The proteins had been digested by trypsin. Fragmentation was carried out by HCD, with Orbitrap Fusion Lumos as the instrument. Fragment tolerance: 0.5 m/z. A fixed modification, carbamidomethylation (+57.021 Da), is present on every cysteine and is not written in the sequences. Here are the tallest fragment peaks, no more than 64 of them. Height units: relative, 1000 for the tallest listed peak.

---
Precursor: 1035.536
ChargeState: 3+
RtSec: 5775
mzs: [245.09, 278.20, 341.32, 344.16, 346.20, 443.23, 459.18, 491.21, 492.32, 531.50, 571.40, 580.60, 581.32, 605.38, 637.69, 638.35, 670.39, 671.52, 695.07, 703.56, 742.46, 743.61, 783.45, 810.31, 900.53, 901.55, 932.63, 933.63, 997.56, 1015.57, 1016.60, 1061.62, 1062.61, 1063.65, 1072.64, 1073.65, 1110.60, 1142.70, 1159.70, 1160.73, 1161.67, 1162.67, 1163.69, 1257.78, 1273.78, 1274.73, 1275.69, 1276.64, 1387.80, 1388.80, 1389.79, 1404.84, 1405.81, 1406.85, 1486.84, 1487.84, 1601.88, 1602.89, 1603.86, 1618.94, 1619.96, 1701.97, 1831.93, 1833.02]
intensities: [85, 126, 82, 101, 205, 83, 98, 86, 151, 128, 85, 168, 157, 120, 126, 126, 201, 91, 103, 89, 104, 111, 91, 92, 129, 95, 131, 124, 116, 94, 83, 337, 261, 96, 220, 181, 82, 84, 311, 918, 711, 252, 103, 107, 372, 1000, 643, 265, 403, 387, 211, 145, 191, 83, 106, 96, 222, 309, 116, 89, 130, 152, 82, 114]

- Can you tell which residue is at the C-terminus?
  That is lysine (K).

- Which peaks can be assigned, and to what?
  1274.73 (y12); 1160.73 (b10); 1161.67 (b10 M+1); 1275.69 (y12 M+1); 1387.80 (y13); 1388.80 (y13 M+1); 1273.78 (b11); 1061.62 (b9); 1159.70 (y11); 1062.61 (b9 M+1); 1601.88 (y15); 1072.64 (y10); 670.39 (b6); 1073.65 (y10 M+1); 580.60 (y11^2+); 492.32 (y4); 1404.84 (b12); 932.63 (b8); 900.53 (y8); 531.50 (b9^2+); 278.20 (y2); 637.69 (b11^2+); 605.38 (y5); 997.56 (y9-H2O); 1833.02 (y17 M+1); 1486.84 (y14); 742.46 (y6); 1487.84 (y14 M+1); 901.55 (y8 M+1); 1015.57 (y9); 810.31 (b14^2+); 671.52 (b6 M+1); 1618.94 (b14); 571.40 (b5); 1142.70 (b10-H2O or y11-NH3); 1831.93 (y17); 341.32 (b3)

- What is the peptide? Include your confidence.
  1. KVLETVFDEVIMVDVLDSGDSAHLTLMK (confidence 0.99)

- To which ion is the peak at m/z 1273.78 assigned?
  The identity of the m/z 1273.78 peak is b11: the first 11 residues (KVLETVFDEVI), charge 1+.

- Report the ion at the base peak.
  Peak at m/z 1274.73, assigned y12: the last 12 residues (DSGDSAHLTLMK), charge 1+.